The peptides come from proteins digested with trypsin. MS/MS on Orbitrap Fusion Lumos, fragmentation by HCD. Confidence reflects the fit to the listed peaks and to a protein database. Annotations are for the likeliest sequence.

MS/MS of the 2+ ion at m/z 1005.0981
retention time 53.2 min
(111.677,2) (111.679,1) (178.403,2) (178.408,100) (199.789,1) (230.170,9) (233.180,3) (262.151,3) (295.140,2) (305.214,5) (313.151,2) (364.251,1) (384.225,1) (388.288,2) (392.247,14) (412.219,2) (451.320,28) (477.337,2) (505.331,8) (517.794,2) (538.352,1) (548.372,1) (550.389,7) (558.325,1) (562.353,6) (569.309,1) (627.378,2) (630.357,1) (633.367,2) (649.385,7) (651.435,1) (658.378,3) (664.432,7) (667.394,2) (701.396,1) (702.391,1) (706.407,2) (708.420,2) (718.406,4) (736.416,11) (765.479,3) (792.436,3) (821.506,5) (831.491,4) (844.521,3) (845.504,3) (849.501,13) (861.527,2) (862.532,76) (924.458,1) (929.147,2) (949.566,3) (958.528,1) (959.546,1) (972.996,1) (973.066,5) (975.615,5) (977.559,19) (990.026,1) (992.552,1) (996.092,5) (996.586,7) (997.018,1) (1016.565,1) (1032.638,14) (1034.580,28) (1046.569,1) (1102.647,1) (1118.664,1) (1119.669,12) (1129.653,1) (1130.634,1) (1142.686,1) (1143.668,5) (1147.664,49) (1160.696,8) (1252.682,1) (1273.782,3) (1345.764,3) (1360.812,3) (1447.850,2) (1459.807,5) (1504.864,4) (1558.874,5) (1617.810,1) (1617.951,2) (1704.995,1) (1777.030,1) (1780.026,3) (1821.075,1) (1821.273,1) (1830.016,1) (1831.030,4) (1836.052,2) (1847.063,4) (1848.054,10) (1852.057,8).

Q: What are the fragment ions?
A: y1 +K(tmtpro) = 451.320; y2 +V = 550.389; y3 +N = 664.432; y4 +T = 765.479; y5 +P = 862.532; y6 +L = 975.615; y7 +G = 1032.638; y8 +Q = 1160.696; y9 +I = 1273.782; y10 +S = 1360.812; y11 +S = 1447.850; y12 +G = 1504.864; y13 +L = 1617.951; b1 +(tmtpro)-S = 392.247; b2 +L = 505.331; b3 +G = 562.353; b4 +S = 649.385; b5 +S = 736.416; b6 +I = 849.501; b7 +Q = 977.559; b8 +G = 1034.580; b9 +L = 1147.664; b11 +PT = 1345.764; b12 +N = 1459.807; b13 +V = 1558.874; y5-H2O = 844.521; y5-NH3 = 845.504; y8-H2O = 1142.686; y8-NH3 = 1143.668; b5-H2O = 718.406; b6-H2O = 831.491; b7-H2O = 959.546; b8-H2O = 1016.565; b9-H2O = 1129.653; b9-NH3 = 1130.634; a1 = 364.251; a2 = 477.337; a5 = 708.420; a6 = 821.506; a7 = 949.566; a9 = 1119.669; parent-H2O²⁺ = 996.092; parent-NH3²⁺ = 996.586; internal PTN-H2O = 295.140; internal PTN = 313.151; internal PTNV = 412.219; intact tag = 305.214

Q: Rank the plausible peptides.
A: (tmtpro)-SLGSSIQGLPTNVK(tmtpro) (0.99)